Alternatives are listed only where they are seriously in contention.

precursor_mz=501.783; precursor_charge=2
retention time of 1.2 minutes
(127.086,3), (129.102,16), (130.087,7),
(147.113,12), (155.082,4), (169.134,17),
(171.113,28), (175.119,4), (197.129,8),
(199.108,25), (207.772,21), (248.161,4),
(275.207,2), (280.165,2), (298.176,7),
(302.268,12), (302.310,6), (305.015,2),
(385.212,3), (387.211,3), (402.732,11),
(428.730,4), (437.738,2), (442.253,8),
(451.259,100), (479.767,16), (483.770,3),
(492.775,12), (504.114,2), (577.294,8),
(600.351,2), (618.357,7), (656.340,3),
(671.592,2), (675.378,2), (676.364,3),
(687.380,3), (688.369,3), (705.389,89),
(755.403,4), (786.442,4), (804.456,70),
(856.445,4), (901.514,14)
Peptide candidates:
1. TPVSDRVTK - 99%
Modifications: none
Elemental formula: C42H75N13O15
Calculated mass: 1001.5506 Da
Explained intensity: 83%
Backbone bonds with an ion: 7 of 8
Protein's organism: Homo sapiens
Neutral mass: 1001.551 Da
Annotation: y1-H2O (129.102); y1-NH3 (130.087); y1 (147.113); internal PV-CO (169.134); a2 (171.113); internal PV (197.129); b2 (199.108); y2 (248.161); b3-H2O (280.165); b3 (298.176); b4 (385.212); y7++ (402.732); b8++ (428.730); y8-H2O++ (442.253); y8++ (451.259); parent-H2O++ (492.775); y5-H2O (600.351); y5 (618.357); b6 (656.340); y6-H2O (687.380); y6-NH3 (688.369); y6 (705.389); b7 (755.403); y7-H2O (786.442); y7 (804.456); b8 (856.445); y8 (901.514)

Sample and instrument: Organism of origin: Homo sapiens. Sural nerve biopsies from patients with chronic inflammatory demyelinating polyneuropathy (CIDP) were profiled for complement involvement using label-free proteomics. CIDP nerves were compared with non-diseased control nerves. Conditions of this sample: material: sural nerve. Protease: trypsin. Peptides were fragmented with HCD and the spectra were recorded on Q Exactive HF.